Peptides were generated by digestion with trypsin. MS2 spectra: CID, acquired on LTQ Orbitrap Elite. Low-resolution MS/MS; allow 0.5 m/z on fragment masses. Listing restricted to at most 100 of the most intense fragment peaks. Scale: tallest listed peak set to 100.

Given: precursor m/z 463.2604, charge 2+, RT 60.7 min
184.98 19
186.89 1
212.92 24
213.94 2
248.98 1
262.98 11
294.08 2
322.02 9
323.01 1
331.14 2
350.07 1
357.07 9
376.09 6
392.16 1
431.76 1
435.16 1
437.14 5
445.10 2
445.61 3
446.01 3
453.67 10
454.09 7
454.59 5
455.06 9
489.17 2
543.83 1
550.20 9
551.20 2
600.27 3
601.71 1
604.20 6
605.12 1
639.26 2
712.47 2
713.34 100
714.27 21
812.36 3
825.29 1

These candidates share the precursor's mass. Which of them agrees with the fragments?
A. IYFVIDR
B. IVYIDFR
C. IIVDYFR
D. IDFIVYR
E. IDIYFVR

B, IVYIDFR. In terms of matched b and y ions, the counts are 1 for A, 10 for B, 5 for C, 5 for D and 1 for E.

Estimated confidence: 99%
Peaks accounted for: y5 at 713.34 | b2 at 212.92 | y5+i at 714.27 | a2 at 184.98 | precursor-17^2 at 455.06 | y4 at 550.20 | y5^2 at 357.07 | y2 at 322.02 | precursor-18^2 at 454.09 | b3 at 376.09 | b5 at 604.20 | y3 at 437.14 | y6 at 812.36 | b4 at 489.17 | y4+i at 551.20 | b5+i at 605.12